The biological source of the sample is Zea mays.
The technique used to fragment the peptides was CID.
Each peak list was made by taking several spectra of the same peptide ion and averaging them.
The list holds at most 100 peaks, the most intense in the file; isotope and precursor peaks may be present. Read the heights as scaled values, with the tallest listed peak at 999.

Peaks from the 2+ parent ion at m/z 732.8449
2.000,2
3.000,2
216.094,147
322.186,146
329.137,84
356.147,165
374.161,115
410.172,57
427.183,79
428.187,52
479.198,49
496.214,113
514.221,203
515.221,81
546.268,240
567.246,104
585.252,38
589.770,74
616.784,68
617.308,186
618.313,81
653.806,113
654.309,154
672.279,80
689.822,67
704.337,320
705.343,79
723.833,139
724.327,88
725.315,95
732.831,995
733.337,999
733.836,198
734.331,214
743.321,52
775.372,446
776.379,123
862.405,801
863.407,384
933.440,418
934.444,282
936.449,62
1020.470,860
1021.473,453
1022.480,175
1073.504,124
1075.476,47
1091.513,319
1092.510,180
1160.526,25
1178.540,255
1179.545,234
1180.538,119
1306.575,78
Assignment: SAGASASASASASHFR (99%)
Modified residues: none
Elemental formula: C59H93N21O23
Calculated mass: 1463.6753 Da
Matched intensity: 93%
Stretches of unproven order: S1-A2, S13-H14, F15-R16
Fragment matches: 322.186 [y2+ +FR], 546.268 [y4+ +SH], 617.308 [y5+ +A], 704.337 [y6+ +S], 775.372 [y7+ +A], 862.405 [y8+ +S], 933.440 [y9+ +A], 1020.470 [y10+ +S], 1091.513 [y11+ +A], 1178.540 [y12+ +S], 589.770 [y12++], 1306.575 [y14+ +GA], 653.806 [y14++], 216.094 [b3+ +SAG], 374.161 [b5+ +AS], 1073.504 [y11-H2O+], 1160.526 [y12-H2O+], 616.784 [y13-NH3++], 356.147 [b5-H2O+], 427.183 [b6-H2O+], 514.221 [b7-H2O+], 585.252 [b8-H2O+], 672.279 [b9-H2O+], 743.321 [b10-H2O+], 723.833 [parent-H2O++], 732.831 [parent++], 515.221 [b7-H2O+ iso1], 618.313 [y5+ iso1], 654.309 [y14++ iso1], 705.343 [y6+ iso1], 724.327 [parent-H2O++ iso1], 733.337 [parent++ iso1], 733.836 [parent++ iso2], 734.331 [parent++ iso3], 776.379 [y7+ iso1], 863.407 [y8+ iso1], 934.444 [y9+ iso1], 1021.473 [y10+ iso1], 1022.480 [y10+ iso2], 1092.510 [y11+ iso1], 1179.545 [y12+ iso1], 1180.538 [y12+ iso2]